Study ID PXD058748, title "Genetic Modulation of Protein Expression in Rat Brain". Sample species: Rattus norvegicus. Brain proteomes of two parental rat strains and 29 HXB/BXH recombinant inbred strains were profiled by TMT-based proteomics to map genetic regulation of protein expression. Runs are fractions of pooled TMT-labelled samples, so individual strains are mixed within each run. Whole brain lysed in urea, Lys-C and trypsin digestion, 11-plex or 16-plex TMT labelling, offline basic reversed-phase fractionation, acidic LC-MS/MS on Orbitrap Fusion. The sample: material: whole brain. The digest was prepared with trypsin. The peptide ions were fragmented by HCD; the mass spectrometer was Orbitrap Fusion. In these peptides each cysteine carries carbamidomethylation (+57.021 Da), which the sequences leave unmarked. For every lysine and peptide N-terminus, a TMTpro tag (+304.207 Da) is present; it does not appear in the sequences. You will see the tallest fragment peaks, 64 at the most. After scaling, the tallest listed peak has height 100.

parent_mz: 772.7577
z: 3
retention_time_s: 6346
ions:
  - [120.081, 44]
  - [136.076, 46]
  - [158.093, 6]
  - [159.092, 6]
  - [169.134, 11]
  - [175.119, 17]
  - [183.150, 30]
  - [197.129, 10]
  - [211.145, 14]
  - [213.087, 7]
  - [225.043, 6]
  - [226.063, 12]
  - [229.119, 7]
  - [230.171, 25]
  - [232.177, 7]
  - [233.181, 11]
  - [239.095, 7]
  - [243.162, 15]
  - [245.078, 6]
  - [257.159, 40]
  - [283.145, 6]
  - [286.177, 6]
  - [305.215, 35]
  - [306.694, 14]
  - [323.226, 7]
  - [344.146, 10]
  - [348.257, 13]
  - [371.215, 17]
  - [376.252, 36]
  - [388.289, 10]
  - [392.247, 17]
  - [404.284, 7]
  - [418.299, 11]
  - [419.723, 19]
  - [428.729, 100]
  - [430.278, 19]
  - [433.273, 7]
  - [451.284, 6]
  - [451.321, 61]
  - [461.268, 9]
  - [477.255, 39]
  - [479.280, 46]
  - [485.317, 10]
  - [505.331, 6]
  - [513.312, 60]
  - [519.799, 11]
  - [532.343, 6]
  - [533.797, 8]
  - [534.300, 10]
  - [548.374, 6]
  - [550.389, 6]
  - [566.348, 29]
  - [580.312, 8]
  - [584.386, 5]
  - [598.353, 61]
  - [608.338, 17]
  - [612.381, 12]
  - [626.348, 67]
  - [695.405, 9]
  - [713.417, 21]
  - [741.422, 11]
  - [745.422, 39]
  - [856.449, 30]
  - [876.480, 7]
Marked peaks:
451.321,y1 +K
566.348,y2 +D
713.417,y3 +F
876.480,y4 +Y
376.252,b1 +A
513.312,b2 +H
257.159,b2^2
612.381,b3 +V
306.694,b3^2
741.422,b4 +E
371.215,b4^2
856.449,b5 +D
428.729,b5^2
477.255,b6^2 +P
533.797,b7^2 +L
695.405,y3-H2O
419.723,b5-H2O^2
348.257,a1
485.317,a2
584.386,a3
183.150,int. PL-CO
211.145,int. PL
213.087,int. DP
229.119,int. VE
245.078,int. ED
344.146,int. VED
120.081,imm F
136.076,imm Y
305.215,whole tag
534.300,b7^2+i
Leading candidate: AHVEDPLLGGFYFDK
Estimated probability: 0.99
Mods: only the fixed ones
Molecular formula: C97[13C]14H164N20[15N]4O29
Calculated mass: 2315.2447 Da
Intensity explained: 60%
Bond coverage: 11 of 14
Source protein: A-kinase anchor protein 6 (Akap6, Q9WVC7)
Observed mass: 2315.251 Da
Stretches of unproven order: L8-F11